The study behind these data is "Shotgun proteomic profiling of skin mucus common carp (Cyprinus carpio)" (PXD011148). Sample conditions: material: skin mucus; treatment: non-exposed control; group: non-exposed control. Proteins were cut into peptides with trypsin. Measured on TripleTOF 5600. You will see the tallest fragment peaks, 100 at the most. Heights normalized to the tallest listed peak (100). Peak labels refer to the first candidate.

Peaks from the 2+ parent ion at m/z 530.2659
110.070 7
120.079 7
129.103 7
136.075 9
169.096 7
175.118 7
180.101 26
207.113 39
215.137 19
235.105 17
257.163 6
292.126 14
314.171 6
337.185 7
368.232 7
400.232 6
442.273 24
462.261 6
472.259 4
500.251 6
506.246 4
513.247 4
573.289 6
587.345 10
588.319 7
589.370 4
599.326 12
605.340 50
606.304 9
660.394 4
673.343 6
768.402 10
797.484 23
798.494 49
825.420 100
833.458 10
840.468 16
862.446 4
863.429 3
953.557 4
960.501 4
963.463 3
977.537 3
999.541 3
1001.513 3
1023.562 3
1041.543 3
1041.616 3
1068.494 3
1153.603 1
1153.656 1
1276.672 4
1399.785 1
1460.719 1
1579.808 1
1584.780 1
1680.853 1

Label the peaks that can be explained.
825.42	y7+
605.34	y5+
207.11	a2+
442.27	y4+
235.11	b2+
292.13	b3+
768.40	y6+
136.08	immonium Y
175.12	y1+
588.32	y5-NH3+
120.08	immonium F
368.23	y3-NH3+

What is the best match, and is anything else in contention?
SFGYYGPLR, probability 99%

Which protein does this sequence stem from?
Serine/arginine-rich splicing factor 3 (A0A8C1V0S0), residues 63 to 71; number of other genes with the same peptide: 6.